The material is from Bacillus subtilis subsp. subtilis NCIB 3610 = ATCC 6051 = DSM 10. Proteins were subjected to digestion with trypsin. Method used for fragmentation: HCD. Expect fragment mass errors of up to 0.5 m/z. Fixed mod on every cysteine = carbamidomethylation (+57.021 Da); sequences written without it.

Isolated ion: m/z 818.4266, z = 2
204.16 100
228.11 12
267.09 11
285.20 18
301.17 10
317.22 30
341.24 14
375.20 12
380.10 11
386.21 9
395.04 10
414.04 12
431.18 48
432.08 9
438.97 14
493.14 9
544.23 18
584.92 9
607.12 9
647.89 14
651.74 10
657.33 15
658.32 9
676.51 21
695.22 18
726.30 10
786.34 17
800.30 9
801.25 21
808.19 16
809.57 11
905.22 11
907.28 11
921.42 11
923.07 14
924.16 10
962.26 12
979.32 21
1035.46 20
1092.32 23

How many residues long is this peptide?
Peptide length = 15 residues.

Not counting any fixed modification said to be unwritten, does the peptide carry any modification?
No modifications to list.

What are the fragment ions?
204.16 -> y2 +GK, 317.22 -> y3 +I, 431.18 -> y4 +N, 544.23 -> y5 +I, 657.33 -> y6 +L, 786.34 -> y7 +E, 647.89 -> y11++, 676.51 -> y12++ +G, 285.20 -> b3 +GQV, 584.92 -> b6 +GNE, 979.32 -> b9 +QHE, 1092.32 -> b10 +L, 267.09 -> b3-H2O, 438.97 -> b5-NH3, 695.22 -> b7-H2O, 962.26 -> b9-NH3, 809.57 -> parent-H2O++, 432.08 -> y4 M+1

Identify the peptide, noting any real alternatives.
1. GQVGNEQHELINIGK, near certain

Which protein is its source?
Large ribosomal subunit protein uL2 (rplB, P42919), residues 193 to 207.

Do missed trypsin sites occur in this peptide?
Missed sites: 0.

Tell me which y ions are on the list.
y2, y3, y4, y5, y6, y7, y11 and y12.